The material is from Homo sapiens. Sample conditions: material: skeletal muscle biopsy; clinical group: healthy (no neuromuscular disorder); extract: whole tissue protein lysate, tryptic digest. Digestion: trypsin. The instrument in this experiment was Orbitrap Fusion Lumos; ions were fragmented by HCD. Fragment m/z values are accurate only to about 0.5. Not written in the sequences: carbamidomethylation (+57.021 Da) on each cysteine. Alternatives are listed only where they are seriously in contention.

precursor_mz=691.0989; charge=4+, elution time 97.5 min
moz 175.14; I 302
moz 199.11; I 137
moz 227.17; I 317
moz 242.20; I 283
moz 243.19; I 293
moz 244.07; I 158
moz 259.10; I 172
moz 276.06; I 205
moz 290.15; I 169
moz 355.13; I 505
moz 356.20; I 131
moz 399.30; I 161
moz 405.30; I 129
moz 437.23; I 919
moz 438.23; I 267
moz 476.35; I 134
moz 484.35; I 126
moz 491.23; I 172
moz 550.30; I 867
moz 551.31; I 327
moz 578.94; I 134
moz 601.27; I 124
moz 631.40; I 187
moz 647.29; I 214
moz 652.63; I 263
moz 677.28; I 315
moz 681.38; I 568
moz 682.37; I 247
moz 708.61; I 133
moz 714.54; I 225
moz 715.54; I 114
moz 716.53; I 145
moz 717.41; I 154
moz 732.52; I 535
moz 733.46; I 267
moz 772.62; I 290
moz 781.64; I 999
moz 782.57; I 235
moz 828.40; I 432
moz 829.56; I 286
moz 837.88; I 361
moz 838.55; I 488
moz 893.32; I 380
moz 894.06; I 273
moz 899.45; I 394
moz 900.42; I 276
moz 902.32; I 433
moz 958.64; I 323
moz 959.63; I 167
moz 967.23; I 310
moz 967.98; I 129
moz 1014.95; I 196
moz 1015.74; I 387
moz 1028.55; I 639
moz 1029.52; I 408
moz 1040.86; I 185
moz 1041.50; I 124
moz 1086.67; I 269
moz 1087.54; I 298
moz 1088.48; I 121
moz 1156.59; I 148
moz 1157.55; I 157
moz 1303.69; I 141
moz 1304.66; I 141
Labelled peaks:
175.14,y1 +R
290.15,y2 +D
437.23,y3 +F
550.30,y4 +L
681.38,y5 +M
828.40,y6 +F
899.45,y7 +A
1028.55,y8 +E
1156.59,y9 +K
1303.69,y10 +F
652.63,y10 2+
781.64,y12 2+ +EE
837.88,y13 2+ +I
902.32,y14 2+ +Q[+0.9840]
967.23,y15 2+ +E
1015.74,y16 2+ +P
242.20,b2 +IK
484.35,b4 +IE
631.40,b5 +F
732.52,b6 +T
1087.54,b9 +PEQ[+0.9840]
967.98,b16 2+
1041.50,b17 2+ +F
578.94,y9 2+ or b14 3+
958.64,b8 or b16-H2O 2+
438.23,y3 13C
551.31,y4 13C
682.37,y5 13C
733.46,b6 13C
900.42,y7 13C
1029.52,y8 13C
1088.48,b9 13C
1304.66,y10 13C
Top hit: IKIEFTPEQ[+0.9840]IEEFKEAFMLFDR
Certainty: probable
Other possibilities: none
Modifications: deamidation on Q9
Formula: C129H193N27O38S
Theoretical neutral mass: 2760.3721 Da
Precursor error: -2.0 ppm
Bond coverage: 18 of 21
Protein match: Myosin light chain 3 (MYL3, P08590)
Protein's organism: Homo sapiens
Neutral mass: 2760.366 Da
Residues whose order the peaks leave open: I1-K2, I3-E4